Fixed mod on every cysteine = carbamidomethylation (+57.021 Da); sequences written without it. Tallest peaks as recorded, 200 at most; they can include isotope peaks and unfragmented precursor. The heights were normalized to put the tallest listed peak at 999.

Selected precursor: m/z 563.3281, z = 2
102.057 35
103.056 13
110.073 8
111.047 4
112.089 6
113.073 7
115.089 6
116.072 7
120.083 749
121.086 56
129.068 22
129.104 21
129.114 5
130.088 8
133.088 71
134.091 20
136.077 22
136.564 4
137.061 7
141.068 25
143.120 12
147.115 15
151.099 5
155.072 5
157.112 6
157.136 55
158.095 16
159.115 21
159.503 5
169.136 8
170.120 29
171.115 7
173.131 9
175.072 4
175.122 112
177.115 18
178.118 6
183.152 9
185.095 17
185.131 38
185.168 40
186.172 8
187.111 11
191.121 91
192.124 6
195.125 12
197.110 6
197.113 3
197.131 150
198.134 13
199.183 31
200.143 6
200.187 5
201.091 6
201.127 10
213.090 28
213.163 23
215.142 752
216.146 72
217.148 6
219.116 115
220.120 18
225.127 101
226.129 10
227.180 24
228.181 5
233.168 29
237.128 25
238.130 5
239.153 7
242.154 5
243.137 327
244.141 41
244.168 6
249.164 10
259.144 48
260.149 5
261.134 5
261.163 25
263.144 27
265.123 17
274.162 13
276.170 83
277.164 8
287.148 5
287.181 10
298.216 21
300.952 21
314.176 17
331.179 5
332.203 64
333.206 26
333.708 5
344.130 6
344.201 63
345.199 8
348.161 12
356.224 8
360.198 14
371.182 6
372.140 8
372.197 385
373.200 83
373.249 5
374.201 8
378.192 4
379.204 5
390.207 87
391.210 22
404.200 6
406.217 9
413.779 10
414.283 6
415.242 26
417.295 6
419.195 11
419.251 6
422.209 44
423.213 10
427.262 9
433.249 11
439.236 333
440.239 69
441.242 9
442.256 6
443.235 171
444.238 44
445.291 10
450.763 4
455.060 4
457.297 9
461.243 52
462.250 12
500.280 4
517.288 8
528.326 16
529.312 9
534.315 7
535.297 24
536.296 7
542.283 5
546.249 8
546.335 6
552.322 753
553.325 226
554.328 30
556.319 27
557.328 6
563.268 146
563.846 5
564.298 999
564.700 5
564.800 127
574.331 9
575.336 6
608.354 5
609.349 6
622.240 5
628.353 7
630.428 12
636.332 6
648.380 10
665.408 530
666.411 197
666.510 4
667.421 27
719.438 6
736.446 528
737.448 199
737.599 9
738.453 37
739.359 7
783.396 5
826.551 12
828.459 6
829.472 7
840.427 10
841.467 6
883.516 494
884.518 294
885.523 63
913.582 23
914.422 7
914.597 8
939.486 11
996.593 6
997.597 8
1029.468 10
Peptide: ELFAILYTR
Certainty: 99%
Also possible: none close
Monoisotopic mass: 1124.6230 Da
Mass error: +16.6 ppm
Share of listed intensity explained: 75%
Residues the ladder does not order: none
Ions assigned: 102.06 (a1), 112.09 (imm(R-NH3)), 120.08 (imm(F)), 121.09 (imm(F) M+1), 129.11 (imm(R)), 136.08 (imm(Y)), 157.11 (y1-H2O), 157.14 (internal AI-CO), 158.10 (y1-NH3), 175.12 (y1), 185.13 (internal AI), 191.12 (internal FA-CO), 192.12 (internal FA-CO M+1), 199.18 (internal IL-CO), 200.19 (internal IL-CO M+1), 215.14 (a2), 216.15 (a2 M+1), 217.15 (a2 M+2), 219.12 (internal FA), 220.12 (internal FA M+1), 225.13 (b2-H2O), 226.13 (b2-H2O M+1), 227.18 (internal IL), 228.18 (internal IL M+1), 233.17 (internal LF-CO), 237.13 (internal YT-CO), 238.13 (internal YT-CO M+1), 243.14 (b2), 244.14 (b2 M+1), 259.14 (y2-NH3), 260.15 (y2-NH3 M+1), 261.16 (internal LF), 265.12 (internal YT), 276.17 (y2), 298.22 (internal AIL), 332.20 (internal LFA), 333.21 (internal LFA M+1), 372.20 (b3-H2O), 373.20 (b3-H2O M+1), 374.20 (b3-H2O M+2), 390.21 (b3), 391.21 (b3 M+1), 422.21 (y3-NH3), 423.21 (y3-NH3 M+1), 433.25 (a4), 439.24 (y3), 440.24 (y3 M+1), 441.24 (y3 M+2), 443.24 (b4-H2O), 444.24 (b4-H2O M+1), 461.24 (b4), 462.25 (b4 M+1), 534.32 (y4-H2O), 535.30 (y4-NH3), 536.30 (y4-NH3 M+1), 546.34 (a5), 552.32 (y4), 553.33 (y4 M+1), 554.33 (y4 M+2), 556.32 (b5-H2O), 574.33 (b5), 575.34 (b5 M+1), 648.38 (y5-NH3), 665.41 (y5), 666.41 (y5 M+1), 667.42 (y5 M+2), 736.45 (y6), 737.45 (y6 M+1), 738.45 (y6 M+2), 883.52 (y7), 884.52 (y7 M+1), 885.52 (y7 M+2), 996.59 (y8)

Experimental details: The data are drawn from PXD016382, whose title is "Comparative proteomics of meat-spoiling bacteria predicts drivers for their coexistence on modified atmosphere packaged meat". Sample conditions: material: bacterial cells; medium: meat simulation medium; time: exponential growth phase. The proteins had been digested by trypsin. These are HCD spectra acquired on Q Exactive HF-X.